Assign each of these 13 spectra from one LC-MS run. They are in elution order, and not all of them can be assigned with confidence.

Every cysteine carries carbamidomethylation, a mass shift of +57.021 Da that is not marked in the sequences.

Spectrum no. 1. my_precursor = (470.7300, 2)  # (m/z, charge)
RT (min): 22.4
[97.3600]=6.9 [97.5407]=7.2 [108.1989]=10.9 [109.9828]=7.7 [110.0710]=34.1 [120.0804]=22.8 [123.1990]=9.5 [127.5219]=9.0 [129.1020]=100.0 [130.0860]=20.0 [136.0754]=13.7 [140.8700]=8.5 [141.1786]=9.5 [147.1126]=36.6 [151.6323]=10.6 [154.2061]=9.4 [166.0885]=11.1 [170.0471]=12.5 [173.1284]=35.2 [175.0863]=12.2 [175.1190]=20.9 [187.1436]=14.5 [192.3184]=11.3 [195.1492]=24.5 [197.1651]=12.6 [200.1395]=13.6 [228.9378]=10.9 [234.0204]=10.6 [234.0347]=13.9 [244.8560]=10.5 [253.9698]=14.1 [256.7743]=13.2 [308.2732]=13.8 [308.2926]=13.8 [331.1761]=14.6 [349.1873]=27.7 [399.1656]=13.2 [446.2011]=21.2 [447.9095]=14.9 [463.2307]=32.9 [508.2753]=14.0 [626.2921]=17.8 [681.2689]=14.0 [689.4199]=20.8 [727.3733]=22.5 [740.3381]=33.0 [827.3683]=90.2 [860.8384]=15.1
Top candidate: no reliable match

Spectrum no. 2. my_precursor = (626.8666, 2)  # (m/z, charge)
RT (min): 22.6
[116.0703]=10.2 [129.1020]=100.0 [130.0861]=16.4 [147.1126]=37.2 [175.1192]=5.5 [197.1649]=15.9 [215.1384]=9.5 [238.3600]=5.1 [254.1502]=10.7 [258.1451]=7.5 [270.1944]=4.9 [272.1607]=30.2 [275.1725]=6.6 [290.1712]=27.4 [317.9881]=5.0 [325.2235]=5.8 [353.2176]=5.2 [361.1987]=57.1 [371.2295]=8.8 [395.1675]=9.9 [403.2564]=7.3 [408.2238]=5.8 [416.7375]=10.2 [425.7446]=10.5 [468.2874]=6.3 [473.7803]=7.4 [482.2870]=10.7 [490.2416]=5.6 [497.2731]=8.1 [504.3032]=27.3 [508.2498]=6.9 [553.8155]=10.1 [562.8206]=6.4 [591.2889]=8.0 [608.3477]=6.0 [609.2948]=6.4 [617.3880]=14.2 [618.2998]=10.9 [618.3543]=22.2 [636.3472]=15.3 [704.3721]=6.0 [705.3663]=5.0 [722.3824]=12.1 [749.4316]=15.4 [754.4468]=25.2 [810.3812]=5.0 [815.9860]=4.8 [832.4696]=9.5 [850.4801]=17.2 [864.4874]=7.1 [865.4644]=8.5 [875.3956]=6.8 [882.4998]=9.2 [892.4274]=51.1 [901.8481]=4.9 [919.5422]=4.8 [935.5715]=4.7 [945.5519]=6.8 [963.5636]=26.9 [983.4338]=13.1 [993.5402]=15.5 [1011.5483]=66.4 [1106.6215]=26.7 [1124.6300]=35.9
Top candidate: KLKDELEHLK - about even, 55%
Annotation:
y1-18 129.1020
y1-17 130.0861
y1 147.1126
b4-17 468.2874
b8^2 497.2731
b9^2 553.8155
y9^2 562.8206
precursor-17^2 618.3543
b8 993.5402
y8 1011.5483
b9 1106.6215
y9 1124.6300

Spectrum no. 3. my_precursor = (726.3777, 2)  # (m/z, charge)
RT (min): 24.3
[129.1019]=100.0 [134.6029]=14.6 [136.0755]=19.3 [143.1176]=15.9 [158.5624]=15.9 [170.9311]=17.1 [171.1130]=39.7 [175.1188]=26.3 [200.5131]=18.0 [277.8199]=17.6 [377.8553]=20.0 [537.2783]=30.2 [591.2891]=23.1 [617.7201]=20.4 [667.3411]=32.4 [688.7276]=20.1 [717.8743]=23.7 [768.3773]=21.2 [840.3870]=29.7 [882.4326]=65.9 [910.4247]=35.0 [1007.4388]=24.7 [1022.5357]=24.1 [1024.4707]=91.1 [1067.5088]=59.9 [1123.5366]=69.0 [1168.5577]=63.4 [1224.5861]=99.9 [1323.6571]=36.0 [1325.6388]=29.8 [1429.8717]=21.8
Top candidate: VALTGQGGTSGYAAAK - highly likely, 90%
Order taken from the database: V1-A2, G5-Q6, G7-T9, S10-K16
Annotation:
y1-18 129.1019
immonium Y 136.0755
a2 143.1176
b2 171.1130
y7 667.3411
y10 882.4326
y12 1067.5088
y13 1168.5577

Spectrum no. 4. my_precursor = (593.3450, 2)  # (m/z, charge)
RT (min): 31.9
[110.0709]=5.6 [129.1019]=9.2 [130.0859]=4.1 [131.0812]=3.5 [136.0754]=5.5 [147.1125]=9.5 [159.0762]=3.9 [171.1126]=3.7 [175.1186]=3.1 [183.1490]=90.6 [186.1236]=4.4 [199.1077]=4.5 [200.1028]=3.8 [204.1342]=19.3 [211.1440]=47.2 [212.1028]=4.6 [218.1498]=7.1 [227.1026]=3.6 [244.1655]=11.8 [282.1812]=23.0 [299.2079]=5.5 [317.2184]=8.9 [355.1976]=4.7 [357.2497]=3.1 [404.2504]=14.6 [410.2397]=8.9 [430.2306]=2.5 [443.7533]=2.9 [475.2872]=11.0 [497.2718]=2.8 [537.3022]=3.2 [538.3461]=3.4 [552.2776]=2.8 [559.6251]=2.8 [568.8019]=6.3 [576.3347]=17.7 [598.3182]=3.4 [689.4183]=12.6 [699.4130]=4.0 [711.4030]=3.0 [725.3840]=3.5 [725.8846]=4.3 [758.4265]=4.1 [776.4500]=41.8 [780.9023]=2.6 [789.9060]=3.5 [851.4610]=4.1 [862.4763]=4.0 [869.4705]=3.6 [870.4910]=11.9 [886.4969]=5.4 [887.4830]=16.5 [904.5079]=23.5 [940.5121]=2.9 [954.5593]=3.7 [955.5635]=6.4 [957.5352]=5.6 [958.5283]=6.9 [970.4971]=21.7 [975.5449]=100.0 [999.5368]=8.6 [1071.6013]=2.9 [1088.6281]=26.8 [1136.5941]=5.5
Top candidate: PLAQSLTASLGK - highly likely, 90%
Order taken from the database: none
Annotation:
y1-18 129.1019
y1-17 130.0859
int AS-28 131.0812
y1 147.1125
int AS 159.0762
int LG 171.1126
a2 183.1490
y2-18 186.1236
int AQ 200.1028
y2 204.1342
b2 211.1440
b3 282.1812
y3-18 299.2079
y3 317.2184
y4 404.2504
b4 410.2397
int QSLT 430.2306
y9-18^2 443.7533
y5 475.2872
b5 497.2718
y6 576.3347
y7 689.4183
b7 711.4030
y8 776.4500
b9-18 851.4610
b9 869.4705
y9-18 886.4969
y9-17 887.4830
y9 904.5079
y10-18 957.5352
y10-17 958.5283
y10 975.5449
y11-17 1071.6013
y11 1088.6281

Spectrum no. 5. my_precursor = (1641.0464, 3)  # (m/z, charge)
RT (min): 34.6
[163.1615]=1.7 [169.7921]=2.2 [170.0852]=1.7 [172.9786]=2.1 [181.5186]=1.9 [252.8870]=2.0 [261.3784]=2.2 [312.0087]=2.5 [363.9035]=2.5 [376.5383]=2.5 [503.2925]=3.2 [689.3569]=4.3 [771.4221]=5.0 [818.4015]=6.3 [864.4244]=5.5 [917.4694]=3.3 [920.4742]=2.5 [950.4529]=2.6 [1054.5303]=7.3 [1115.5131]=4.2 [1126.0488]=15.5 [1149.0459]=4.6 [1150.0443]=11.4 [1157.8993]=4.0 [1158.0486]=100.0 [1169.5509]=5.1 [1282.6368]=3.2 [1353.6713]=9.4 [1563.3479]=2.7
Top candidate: none found

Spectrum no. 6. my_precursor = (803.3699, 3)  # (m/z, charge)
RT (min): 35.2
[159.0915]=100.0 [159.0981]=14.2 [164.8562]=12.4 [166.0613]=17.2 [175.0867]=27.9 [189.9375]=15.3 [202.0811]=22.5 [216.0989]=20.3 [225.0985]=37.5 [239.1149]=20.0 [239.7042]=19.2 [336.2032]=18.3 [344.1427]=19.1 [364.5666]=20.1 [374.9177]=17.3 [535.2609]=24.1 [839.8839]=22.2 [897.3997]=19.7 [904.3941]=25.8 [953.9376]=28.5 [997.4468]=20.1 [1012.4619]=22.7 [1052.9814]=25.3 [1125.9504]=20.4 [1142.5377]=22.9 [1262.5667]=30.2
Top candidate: not identified

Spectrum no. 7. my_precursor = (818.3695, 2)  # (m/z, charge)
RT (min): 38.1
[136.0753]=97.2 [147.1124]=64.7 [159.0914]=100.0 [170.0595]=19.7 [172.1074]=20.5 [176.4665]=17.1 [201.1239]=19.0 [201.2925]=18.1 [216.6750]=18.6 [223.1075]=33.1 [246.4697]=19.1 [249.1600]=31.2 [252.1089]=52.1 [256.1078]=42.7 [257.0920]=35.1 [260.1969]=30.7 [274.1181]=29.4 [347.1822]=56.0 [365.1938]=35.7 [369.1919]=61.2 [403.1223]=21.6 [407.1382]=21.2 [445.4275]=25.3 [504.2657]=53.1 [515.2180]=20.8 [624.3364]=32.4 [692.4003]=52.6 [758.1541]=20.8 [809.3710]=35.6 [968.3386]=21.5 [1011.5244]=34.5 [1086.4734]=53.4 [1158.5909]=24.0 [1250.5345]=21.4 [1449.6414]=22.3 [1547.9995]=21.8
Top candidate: unidentified

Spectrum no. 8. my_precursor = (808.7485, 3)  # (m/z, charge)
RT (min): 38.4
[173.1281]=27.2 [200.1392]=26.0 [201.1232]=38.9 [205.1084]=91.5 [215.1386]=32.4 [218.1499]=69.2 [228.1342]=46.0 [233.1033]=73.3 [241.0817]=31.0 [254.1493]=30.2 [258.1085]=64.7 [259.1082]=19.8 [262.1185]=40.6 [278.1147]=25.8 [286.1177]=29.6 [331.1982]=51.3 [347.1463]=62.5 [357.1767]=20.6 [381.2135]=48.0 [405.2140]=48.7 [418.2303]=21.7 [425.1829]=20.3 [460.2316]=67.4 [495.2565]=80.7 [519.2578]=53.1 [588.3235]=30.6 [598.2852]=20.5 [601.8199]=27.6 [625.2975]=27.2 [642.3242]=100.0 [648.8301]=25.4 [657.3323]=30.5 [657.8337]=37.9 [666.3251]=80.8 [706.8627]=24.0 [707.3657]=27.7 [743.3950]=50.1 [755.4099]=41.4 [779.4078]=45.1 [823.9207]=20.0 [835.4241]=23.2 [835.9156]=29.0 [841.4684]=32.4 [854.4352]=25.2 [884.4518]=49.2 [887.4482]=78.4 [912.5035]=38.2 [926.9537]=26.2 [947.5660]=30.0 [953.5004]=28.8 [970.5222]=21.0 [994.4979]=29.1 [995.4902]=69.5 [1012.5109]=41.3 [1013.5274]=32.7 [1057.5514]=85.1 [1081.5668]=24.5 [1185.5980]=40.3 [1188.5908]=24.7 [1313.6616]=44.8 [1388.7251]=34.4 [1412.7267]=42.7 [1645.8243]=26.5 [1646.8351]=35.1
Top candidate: unidentified

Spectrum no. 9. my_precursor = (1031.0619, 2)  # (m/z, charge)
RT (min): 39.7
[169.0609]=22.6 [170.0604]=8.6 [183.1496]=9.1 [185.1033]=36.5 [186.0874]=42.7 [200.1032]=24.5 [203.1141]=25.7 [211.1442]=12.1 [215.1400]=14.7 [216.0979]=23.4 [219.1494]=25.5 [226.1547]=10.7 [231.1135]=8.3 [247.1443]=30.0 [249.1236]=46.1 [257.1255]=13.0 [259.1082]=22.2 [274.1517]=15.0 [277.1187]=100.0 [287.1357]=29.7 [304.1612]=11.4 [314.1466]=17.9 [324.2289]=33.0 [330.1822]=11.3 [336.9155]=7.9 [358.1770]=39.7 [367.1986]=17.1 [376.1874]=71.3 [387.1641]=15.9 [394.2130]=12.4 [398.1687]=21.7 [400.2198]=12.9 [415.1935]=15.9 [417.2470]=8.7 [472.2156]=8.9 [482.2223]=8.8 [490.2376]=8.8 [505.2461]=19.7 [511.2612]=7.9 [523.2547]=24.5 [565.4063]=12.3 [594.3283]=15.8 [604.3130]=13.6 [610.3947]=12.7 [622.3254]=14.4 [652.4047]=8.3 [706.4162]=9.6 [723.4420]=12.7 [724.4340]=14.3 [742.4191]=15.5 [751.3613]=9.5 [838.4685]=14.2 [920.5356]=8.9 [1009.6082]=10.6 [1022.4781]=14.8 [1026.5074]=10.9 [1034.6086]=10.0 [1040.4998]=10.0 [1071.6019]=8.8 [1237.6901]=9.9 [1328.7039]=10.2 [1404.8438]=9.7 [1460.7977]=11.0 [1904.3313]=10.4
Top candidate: no reliable match

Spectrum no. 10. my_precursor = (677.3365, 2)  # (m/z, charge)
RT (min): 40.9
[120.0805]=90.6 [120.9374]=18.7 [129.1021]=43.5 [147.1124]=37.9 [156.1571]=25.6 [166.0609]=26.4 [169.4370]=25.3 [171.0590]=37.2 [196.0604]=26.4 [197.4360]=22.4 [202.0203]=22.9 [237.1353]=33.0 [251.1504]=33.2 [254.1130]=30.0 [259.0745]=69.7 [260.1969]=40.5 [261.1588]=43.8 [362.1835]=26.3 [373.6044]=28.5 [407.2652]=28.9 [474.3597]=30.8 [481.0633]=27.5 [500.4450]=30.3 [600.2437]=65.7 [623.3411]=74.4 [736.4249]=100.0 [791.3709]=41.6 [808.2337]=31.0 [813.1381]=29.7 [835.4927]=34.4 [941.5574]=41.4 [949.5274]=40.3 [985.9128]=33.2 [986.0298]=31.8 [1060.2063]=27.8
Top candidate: EM(ox)QNVLSEFLK - highly likely, 95%
Order taken from the database: E1-Q3, S7-E8
Annotation:
immonium F 120.0805
y1-18 129.1021
y1 147.1124
b2-18 259.0745
y2 260.1969
int FL 261.1588
y3 407.2652
b5-18 600.2437
y5 623.3411
y6 736.4249
y7 835.4927
y8 949.5274

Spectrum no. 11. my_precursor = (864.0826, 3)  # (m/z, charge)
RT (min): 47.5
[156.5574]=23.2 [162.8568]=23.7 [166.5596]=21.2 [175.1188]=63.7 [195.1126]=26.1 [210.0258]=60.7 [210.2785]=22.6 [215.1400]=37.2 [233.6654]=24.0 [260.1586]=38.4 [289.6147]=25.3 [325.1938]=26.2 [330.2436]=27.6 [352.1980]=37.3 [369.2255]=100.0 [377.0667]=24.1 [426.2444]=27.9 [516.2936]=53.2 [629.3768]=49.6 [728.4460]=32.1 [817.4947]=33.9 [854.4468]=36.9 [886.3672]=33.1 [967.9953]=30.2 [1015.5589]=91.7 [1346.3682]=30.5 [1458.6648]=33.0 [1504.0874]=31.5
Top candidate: no reliable match

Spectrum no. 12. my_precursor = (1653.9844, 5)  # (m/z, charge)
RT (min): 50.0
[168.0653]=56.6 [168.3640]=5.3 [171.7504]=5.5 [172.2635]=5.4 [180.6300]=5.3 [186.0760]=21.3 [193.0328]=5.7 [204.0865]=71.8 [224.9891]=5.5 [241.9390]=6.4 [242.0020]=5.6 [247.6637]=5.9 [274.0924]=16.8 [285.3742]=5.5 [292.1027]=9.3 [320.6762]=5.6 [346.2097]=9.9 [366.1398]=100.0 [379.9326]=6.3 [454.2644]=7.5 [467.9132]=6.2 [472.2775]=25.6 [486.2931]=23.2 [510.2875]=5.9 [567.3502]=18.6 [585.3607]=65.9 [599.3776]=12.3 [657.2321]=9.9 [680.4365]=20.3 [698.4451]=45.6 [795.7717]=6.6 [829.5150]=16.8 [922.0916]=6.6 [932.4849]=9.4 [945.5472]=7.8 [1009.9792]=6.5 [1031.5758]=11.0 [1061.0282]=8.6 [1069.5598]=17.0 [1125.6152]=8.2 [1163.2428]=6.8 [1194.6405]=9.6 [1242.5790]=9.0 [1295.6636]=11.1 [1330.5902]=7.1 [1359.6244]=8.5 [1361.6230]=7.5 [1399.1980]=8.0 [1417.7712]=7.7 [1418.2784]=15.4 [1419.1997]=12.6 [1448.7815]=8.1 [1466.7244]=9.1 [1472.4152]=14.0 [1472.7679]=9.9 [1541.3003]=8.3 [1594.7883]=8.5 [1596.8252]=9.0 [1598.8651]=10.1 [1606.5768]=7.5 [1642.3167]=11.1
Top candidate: not identified

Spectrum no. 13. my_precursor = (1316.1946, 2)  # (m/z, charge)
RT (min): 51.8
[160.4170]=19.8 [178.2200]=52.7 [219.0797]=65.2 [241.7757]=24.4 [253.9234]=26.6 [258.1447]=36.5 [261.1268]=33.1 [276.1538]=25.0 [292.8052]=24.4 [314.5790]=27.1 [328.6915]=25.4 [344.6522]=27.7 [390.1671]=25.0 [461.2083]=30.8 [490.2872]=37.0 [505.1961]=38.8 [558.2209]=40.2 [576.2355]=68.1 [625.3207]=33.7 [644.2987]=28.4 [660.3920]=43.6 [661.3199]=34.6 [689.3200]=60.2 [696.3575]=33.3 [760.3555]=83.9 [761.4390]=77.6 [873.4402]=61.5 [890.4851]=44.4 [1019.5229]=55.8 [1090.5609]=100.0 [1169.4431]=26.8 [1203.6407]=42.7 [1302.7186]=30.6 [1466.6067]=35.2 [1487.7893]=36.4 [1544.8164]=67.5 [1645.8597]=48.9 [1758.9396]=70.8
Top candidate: no reliable match

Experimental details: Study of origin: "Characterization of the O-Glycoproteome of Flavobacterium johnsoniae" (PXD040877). The material is from Flavobacterium johnsoniae UW101. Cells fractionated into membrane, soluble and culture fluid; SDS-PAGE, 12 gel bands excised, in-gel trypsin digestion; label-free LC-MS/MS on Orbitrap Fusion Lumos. The peptides come from proteins digested with trypsin. Run on Orbitrap Fusion Lumos.